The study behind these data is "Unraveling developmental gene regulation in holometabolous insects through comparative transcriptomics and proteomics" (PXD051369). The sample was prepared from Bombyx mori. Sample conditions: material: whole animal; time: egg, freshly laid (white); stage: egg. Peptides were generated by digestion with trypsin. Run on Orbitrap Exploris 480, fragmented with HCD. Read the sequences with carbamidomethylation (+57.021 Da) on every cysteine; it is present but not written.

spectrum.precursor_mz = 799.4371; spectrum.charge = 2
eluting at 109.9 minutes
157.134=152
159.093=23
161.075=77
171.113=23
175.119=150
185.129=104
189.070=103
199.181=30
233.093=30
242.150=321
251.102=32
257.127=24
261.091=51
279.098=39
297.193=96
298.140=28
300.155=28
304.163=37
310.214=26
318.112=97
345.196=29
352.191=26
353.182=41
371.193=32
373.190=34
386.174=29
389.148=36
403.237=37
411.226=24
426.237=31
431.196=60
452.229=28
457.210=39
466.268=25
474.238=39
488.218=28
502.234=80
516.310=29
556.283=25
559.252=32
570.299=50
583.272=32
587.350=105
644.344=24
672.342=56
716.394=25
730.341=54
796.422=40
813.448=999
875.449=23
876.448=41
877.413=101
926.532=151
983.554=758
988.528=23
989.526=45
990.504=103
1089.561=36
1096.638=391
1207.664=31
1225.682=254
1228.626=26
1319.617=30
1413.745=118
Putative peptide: ALGMELGLPEALVER (99%)
Formula: C70H120N18O22S | Precursor mass error: +3.2 ppm | Explained intensity: 78% | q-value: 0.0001 | Species: Bombyx mori | Residues whose order the peaks leave open: A1-L2, L12-V13
Peak annotations:
157.134=152 a2
159.093=23 n/a
161.075=77 internal-GM-CO
171.113=23 internal-LG
175.119=150 y1
185.129=104 b2
189.070=103 internal-GM
199.181=30 n/a
233.093=30 n/a
242.150=321 b3
251.102=32 n/a
257.127=24 n/a
261.091=51 internal-ME
279.098=39 n/a
297.193=96 n/a
298.140=28 internal-PEA
300.155=28 internal-ELG
304.163=37 y2
310.214=26 n/a
318.112=97 internal-GME
345.196=29 a4
352.191=26 n/a
353.182=41 n/a
371.193=32 n/a
373.190=34 b4
386.174=29 n/a
389.148=36 n/a
403.237=37 n/a
411.226=24 internal-LPEA
426.237=31 n/a
431.196=60 internal-LGME
452.229=28 n/a
457.210=39 n/a
466.268=25 n/a
474.238=39 a5
488.218=28 n/a
502.234=80 b5
516.310=29 y4
556.283=25 n/a
559.252=32 n/a
570.299=50 n/a
583.272=32 n/a
587.350=105 y5
644.344=24 a7
672.342=56 b7
716.394=25 y6
730.341=54 n/a
796.422=40 y7-NH3
813.448=999 y7
875.449=23 n/a
876.448=41 n/a
877.413=101 n/a
926.532=151 y8
983.554=758 y9
988.528=23 n/a
989.526=45 n/a
990.504=103 n/a
1089.561=36 n/a
1096.638=391 y10
1207.664=31 y11-H2O
1225.682=254 y11
1228.626=26 n/a
1319.617=30 n/a
1413.745=118 y13